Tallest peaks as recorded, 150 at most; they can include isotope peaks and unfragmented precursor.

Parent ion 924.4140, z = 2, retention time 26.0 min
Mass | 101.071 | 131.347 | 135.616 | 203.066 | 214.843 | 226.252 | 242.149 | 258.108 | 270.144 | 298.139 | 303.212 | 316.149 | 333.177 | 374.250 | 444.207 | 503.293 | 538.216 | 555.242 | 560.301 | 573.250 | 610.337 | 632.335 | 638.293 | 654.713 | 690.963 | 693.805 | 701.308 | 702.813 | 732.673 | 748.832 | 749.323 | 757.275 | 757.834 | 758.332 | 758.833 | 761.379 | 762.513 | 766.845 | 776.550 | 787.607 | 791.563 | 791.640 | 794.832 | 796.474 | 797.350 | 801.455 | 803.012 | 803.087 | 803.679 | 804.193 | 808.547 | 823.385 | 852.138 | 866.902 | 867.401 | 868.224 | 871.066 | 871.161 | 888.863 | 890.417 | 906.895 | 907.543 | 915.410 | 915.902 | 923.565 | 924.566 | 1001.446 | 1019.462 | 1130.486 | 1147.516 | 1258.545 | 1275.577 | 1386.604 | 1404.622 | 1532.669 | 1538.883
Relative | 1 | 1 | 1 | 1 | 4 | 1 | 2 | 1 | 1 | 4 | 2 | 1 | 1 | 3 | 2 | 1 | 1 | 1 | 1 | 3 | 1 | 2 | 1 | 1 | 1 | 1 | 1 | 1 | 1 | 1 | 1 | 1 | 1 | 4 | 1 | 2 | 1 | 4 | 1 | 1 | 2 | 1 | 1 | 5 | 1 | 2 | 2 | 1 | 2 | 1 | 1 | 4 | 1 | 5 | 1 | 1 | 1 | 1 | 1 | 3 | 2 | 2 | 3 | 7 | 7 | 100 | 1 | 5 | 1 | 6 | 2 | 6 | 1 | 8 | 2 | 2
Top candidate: N(deam)SLQEQQEEEEEARK
Probability correct: 99%
Alternative assignments: -
Monoisotopic mass: 1846.8181 Da | Precursor mass error: -2.5 ppm | Matched intensity: 39% | Backbone bonds with an ion: 13 of 14 | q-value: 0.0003 | From protein: Myosin-10 (Myh10, Q61879) | Protein positions: 1346-1360 | Taxon: Mus musculus | Order not fixed by the main ion series: R14-K15
Peak labels:
ion	m/z
y2+	303.212
y3+	374.250
y4+	503.293
y5+	632.335
y6+	761.379
y7+	890.417
y8+	1019.462
y9+	1147.516
y10+	1275.577
y10++	638.293
y11+	1404.622
y11++	702.813
y12+	1532.669
y12++	766.845
y13++	823.385
y14++	866.902
b2+	203.066
b3+	316.149
b4+	444.207
b5+	573.250
b6+	701.308
y8-H2O+	1001.446
y9-NH3+	1130.486
y10-NH3+	1258.545
y11-H2O+	1386.604
y11-H2O++	693.805
y12-H2O++	757.834
y12-NH3++	758.332
b3-H2O+	298.139
b5-H2O+	555.242
p-H2O++	915.410
p-NH3++	915.902
LQ internal	242.149
QE internal	258.108
imm. Q	101.071
y12-NH3++ 13C	758.833
y14++ 13C	867.401

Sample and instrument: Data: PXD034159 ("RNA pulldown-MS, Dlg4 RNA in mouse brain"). Source species: Mus musculus. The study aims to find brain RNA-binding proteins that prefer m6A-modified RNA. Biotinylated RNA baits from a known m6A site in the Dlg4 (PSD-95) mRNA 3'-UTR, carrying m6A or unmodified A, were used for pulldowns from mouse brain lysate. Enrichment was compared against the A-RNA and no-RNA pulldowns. Digest: trypsin. The instrument in this experiment was Q Exactive HF.